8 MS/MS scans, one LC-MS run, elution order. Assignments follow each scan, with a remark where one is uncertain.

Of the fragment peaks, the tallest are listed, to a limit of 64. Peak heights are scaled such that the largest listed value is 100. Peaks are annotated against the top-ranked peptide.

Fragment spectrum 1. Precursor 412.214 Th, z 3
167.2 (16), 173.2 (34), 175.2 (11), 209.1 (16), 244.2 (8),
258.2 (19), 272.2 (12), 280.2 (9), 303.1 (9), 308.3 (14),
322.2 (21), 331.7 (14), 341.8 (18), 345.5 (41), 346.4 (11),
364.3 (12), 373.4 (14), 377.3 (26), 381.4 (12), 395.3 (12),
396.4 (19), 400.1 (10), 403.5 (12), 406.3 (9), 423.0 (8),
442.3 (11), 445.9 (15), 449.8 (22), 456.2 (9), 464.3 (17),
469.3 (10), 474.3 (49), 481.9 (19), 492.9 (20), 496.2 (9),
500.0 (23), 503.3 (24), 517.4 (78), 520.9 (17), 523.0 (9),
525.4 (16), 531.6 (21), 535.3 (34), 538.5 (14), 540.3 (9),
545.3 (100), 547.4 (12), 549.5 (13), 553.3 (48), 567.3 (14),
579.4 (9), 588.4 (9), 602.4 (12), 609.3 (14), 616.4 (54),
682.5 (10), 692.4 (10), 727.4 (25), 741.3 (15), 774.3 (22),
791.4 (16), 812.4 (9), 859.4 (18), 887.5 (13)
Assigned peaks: 175.2 y1 | 173.2 y3++ | 474.3 y4 | 545.3 y5 | 682.5 y6 | 341.8 y6++ | 520.9 y10++ | 308.3 b2 | 395.3 b3 | 553.3 b5 | 345.5 b6++ | 381.4 b7++ | 445.9 b8++ | 535.3 b5-H2O | 280.2 a2 | 377.3 y7++ or b3-H2O | 464.3 y9++ or b4-H2O
Ranking:
1. H[Carbamidomethyl]LSSAHAELGR 40%
2. [Carbamidomethyl]-HLSSAHAELGR 35%
3. something else 25%
Positional isomers that this scan does not fully resolve.
Neutral mass: 1233.620 Da

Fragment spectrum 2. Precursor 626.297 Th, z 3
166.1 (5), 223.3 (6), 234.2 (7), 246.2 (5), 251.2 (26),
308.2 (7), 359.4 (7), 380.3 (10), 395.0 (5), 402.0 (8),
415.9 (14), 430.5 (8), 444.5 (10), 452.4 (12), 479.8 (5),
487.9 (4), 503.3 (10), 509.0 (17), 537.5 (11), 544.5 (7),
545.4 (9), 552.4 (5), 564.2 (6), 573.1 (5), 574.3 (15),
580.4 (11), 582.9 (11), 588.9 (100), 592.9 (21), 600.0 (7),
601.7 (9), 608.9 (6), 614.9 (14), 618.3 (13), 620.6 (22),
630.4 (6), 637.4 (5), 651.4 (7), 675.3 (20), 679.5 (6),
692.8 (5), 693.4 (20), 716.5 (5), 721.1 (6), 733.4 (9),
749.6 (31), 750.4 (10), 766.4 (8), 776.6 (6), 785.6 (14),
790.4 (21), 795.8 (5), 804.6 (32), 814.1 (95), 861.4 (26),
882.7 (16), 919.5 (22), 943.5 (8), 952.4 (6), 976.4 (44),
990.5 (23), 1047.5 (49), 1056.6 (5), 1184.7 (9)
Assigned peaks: 246.2 y2 | 503.3 y4 | 574.3 y5 | 675.3 y6 | 790.4 y7 | 861.4 y8 | 976.4 y9 | 1047.5 y10 | 1184.7 y11 | 692.8 y13++ | 749.6 y14++ | 814.1 y15++ | 882.7 y16++ | 588.9 y16+++ | 251.2 b2 | 380.3 b3 | 693.4 b6 | 415.9 b7++ | 509.0 b9++ | 601.7 b11++ | 479.8 y9-H2O++ | 592.9 y11++ or b11-H2O++ | 620.6 prec-H2O+++
Ranking:
1. LHELEAHADADTAAE[Carbamidomethyl]AR 60%
2. something else 40%
Neutral mass: 1875.869 Da

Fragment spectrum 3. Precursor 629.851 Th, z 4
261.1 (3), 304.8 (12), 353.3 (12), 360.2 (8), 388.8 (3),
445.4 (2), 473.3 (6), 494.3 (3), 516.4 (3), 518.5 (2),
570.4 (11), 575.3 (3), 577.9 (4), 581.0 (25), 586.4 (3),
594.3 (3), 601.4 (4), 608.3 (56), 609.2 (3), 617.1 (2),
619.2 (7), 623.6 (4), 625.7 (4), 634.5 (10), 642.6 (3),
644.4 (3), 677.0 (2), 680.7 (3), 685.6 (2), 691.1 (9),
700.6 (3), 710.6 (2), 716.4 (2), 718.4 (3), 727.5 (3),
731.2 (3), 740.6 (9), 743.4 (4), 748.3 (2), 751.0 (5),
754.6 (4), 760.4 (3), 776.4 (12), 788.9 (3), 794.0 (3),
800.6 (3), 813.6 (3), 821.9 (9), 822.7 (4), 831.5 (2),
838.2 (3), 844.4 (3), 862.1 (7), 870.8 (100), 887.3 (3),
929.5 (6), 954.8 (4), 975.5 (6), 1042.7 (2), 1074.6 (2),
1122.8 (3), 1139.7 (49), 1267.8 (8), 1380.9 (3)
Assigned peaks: 516.4 y4 | 644.4 y5 | 743.4 y6 | 929.5 y8 | 1042.7 y9 | 1139.7 y10 | 570.4 y10++ | 1267.8 y11 | 634.5 y11++ | 1380.9 y12 | 691.1 y12++ | 740.6 y13++ | 821.9 y14++ | 870.8 y15++ | 581.0 y15+++ | 954.8 y17++ | 494.3 b4 | 608.3 b5 | 304.8 b5++ | 353.3 b6++ | 776.4 b7 | 388.8 b7++ | 794.0 b14++ | 609.2 b5 13C
Ranking:
1. HVQENPAPYVIKPLGEVQNVKR with an M+1 precursor 99%
Neutral mass: 2515.375 Da (M+1 peak)

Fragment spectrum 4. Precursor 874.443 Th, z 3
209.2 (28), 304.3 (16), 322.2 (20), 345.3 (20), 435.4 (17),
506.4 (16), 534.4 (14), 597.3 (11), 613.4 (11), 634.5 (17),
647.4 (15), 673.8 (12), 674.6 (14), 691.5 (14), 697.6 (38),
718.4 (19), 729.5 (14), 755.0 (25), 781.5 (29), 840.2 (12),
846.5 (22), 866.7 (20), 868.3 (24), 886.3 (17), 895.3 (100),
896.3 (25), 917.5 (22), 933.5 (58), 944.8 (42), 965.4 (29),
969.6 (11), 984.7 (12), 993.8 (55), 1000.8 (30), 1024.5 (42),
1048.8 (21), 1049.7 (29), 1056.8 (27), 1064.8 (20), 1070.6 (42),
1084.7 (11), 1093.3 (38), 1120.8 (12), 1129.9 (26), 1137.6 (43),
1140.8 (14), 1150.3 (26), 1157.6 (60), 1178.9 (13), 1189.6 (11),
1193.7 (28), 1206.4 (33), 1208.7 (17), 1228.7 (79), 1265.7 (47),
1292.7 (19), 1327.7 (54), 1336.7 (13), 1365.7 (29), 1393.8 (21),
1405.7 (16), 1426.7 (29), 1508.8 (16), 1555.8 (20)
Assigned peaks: 534.4 y4 | 647.4 y5 | 718.4 y6 | 846.5 y7 | 933.5 y8 | 1070.6 y9 | 1157.6 y10 | 1228.7 y11 | 1327.7 y12 | 1426.7 y13 | 1555.8 y14 | 965.4 y17++ | 993.8 y18++ | 1093.3 y20++ | 1206.4 y22++ | 209.2 b2 | 322.2 b3 | 435.4 b4 | 506.4 b5 | 634.5 b6 | 691.5 b7 | 917.5 b9 | 1193.7 b11 | 597.3 b11++ | 1292.7 b12 | 984.7 y18-H2O++ | 1140.8 y21-H2O++ | 304.3 b3-H2O
Ranking:
1. HALLAQGPEFEVVASHSQALAQC[Carbamidomethyl]R with an M+2 precursor 99%
Neutral mass: 2620.307 Da (M+2 peak)

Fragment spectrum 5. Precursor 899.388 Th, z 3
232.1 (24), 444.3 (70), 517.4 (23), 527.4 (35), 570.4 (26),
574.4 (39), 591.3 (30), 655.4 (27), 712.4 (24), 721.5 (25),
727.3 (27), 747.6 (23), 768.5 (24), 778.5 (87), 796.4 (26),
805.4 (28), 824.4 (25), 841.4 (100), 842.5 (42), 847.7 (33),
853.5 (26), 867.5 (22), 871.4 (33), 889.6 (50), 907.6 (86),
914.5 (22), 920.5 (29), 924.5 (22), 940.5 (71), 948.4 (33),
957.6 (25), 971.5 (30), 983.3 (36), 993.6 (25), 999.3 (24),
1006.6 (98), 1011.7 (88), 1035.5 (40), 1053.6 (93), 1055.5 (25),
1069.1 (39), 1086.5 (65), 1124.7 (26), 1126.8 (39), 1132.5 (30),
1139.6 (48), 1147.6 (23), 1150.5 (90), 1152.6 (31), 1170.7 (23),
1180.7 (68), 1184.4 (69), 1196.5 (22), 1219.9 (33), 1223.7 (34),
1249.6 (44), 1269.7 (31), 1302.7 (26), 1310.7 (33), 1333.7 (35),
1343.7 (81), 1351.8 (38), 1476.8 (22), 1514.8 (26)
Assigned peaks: 232.1 y2 | 444.3 y4 | 591.3 y5 | 805.4 y7 | 920.5 y8 | 1035.5 y9 | 1150.5 y10 | 1249.6 y11 | 1333.7 b12 | 1126.8 b20++ | 1132.5 y10-H2O | 1223.7 b22-H2O++
Ranking:
1. SVTGFPNAWEEDIVDDDDVM[Oxidation]PDGR with an M+1 precursor 90%
Neutral mass: 2695.142 Da (M+1 peak)

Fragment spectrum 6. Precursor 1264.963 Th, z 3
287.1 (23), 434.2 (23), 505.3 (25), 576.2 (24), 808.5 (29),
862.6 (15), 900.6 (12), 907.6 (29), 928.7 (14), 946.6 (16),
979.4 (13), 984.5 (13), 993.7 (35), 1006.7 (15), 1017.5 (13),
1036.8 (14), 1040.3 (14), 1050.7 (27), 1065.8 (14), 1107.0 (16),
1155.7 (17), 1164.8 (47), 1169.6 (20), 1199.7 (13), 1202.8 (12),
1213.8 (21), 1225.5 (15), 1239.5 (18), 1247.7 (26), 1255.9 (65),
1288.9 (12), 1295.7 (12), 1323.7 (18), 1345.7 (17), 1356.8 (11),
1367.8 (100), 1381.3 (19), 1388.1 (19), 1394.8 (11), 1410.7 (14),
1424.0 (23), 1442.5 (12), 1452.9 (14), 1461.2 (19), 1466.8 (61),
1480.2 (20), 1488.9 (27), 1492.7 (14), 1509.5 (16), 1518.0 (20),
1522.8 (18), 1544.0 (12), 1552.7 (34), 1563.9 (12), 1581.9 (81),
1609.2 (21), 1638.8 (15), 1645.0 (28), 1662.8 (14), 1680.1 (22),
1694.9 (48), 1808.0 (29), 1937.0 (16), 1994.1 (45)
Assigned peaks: 808.5 y7 | 907.6 y8 | 1006.7 y9 | 1169.6 y10 | 1367.8 y12 | 1466.8 y13 | 1581.9 y14 | 1694.9 y15 | 1808.0 y16 | 1937.0 y17 | 1994.1 y18 | 1288.9 y23++ | 1488.9 y27++ | 1552.7 y28++ | 1609.2 y29++ | 1645.0 y30++ | 287.1 b2 | 434.2 b3 | 505.3 b4 | 576.2 b5 | 946.6 b8 | 1017.5 b9 | 1662.8 b15 | 900.6 b16++ | 993.7 b18++ | 1107.0 b20++ | 1213.8 b22++ | 1563.9 y14-H2O | 1544.0 y28-H2O++ | 984.5 b18-H2O++
Ranking:
1. D[Carbamidomethyl]NFAALKEAAEETTNHGELLDVTPYVVGNSVYLR 65%
2. [Carbamidomethyl]-DNFAALKEAAEETTNHGELLDVTPYVVGNSVYLR 5%
3. something else 30%
Positional isomers that this scan does not fully resolve.
Neutral mass: 3791.867 Da

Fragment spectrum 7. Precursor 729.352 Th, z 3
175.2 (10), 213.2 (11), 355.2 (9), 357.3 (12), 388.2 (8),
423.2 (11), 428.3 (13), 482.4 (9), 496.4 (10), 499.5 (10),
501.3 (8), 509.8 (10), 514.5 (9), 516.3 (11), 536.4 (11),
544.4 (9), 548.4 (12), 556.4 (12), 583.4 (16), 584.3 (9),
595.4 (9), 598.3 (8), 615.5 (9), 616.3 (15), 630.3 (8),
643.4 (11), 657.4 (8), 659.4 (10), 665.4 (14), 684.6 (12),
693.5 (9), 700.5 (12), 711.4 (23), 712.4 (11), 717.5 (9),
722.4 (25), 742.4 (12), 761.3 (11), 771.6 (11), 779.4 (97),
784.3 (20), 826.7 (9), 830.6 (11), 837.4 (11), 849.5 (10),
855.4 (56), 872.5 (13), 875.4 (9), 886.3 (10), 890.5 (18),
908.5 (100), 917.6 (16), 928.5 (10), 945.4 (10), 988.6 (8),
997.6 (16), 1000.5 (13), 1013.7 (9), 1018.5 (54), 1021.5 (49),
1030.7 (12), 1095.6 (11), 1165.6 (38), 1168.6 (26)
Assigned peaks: 175.2 y1 | 423.2 y3 | 536.4 y4 | 665.4 y5 | 722.4 y6 | 779.4 y7 | 908.5 y8 | 1021.5 y9 | 1168.6 y10 | 388.2 b4 | 501.3 b5 | 616.3 b6 | 784.3 b8 | 855.4 b9 | 1018.5 b10 | 509.8 b10++ | 1165.6 b11 | 583.4 b11++ | 890.5 y8-H2O | 598.3 b6-H2O | 837.4 b9-H2O | 1000.5 b10-H2O | 997.6 b19-H2O++ | 761.3 b15++ or y7-H2O
Ranking:
1. SGAD[Carbamidomethyl]IDPAAYFIEGGELFTR 60%
2. [Carbamidomethyl]-SGADIDPAAYFIEGGELFTR 5%
3. something else 35%
Positional isomers that this scan does not fully resolve.
Neutral mass: 2185.034 Da

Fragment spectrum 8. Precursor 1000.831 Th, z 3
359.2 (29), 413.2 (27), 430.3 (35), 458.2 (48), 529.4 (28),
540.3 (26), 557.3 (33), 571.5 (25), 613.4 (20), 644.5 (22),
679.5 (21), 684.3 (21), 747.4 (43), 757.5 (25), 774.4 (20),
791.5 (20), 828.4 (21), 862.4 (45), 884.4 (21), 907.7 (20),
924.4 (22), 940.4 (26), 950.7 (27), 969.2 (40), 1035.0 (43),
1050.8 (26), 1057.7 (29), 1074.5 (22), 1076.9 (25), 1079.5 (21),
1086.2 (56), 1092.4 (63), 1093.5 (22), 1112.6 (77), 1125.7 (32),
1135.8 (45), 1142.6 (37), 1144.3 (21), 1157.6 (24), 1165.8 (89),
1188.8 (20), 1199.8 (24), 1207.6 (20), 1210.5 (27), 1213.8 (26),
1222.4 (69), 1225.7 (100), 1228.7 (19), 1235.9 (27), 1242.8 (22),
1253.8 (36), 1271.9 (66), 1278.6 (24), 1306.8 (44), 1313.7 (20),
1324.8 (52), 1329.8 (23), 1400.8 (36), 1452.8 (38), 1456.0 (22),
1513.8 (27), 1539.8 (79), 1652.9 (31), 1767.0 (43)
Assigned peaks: 747.4 y6 | 862.4 y7 | 1112.6 y9 | 1225.7 y10 | 613.4 y10++ | 1324.8 y11 | 1452.8 y12 | 1539.8 y13 | 1652.9 y14 | 1767.0 y15 | 884.4 y15++ | 940.4 y16++ | 969.2 y17++ | 1035.0 y18++ | 1092.4 y19++ | 1165.8 y20++ | 1222.4 y21++ | 1271.9 y22++ | 359.2 b4 | 458.2 b5 | 557.3 b6 | 774.4 b15++ | 1207.6 y10-H2O | 540.3 b6-NH3 | 430.3 a5
Ranking:
1. AGDDVVIFDMGLNLSQVLIHDNVETER with an M+1 precursor 98%
Neutral mass: 2999.471 Da (M+1 peak)

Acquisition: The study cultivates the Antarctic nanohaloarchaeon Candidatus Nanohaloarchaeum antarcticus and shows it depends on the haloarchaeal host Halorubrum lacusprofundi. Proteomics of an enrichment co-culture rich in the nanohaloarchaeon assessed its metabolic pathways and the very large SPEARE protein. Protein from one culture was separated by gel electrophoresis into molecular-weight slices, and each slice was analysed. Sample conditions: run type: fraction series; organism: Candidatus Nanohaloarchaeum antarcticus with Halorubrum lacusprofundi (enrichment co-culture); material: cells (whole cell protein extract); extract: SDS-PAGE gel slice, in-gel trypsin digest; fraction: gel slice below 52 kDa. Proteolysis was carried out with trypsin. Instrument = Orbitrap Fusion Lumos. Low-resolution MS/MS; allow 0.5 m/z on fragment masses.